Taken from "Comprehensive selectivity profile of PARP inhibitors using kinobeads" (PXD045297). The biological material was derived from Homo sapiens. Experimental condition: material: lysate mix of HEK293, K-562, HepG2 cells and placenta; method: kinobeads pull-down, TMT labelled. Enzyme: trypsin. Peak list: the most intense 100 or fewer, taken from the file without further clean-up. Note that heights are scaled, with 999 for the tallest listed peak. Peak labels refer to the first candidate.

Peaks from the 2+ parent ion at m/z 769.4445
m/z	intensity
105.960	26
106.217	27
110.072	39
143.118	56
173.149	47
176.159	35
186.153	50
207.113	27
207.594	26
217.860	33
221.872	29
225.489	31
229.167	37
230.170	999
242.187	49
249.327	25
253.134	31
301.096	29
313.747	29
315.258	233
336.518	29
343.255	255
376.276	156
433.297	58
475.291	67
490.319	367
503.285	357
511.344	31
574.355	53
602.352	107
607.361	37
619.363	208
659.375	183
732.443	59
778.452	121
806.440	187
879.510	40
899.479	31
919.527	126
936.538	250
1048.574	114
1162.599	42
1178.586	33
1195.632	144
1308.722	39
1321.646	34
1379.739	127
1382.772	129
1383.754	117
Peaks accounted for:
376.276  y1+
433.297  y2+
490.319  y3+
619.363  y4+
732.443  y5+
879.510  y6+
936.538  y7+
1195.632  y9+
343.255  b1+
503.285  b2+
602.352  b3+
659.375  b4+
806.440  b5+
919.527  b6+
1048.574  b7+
1162.599  b9+
315.258  a1+
475.291  a2+
574.355  a3+
778.452  a5+
230.170  cleaved tag
Top hit: (tmt)-IC(cam)VGFLEGGK(tmt) (99%)
Modifications: a TMT 6/10/11-plex tag on the N-terminus, carbamidomethylation on C2 and a TMT 6/10/11-plex tag on K10; Chemical formula: C64[13C]8H118N14[15N]2O18S; Calculated monoisotopic mass: 1536.8740 Da; Mass error: +0.3 ppm; Explained intensity: 77%; Source protein: Trypsin (P00761); Neutral mass: 1536.874 Da; Specificity: one end was not made by the enzyme; Stretches of unproven order: none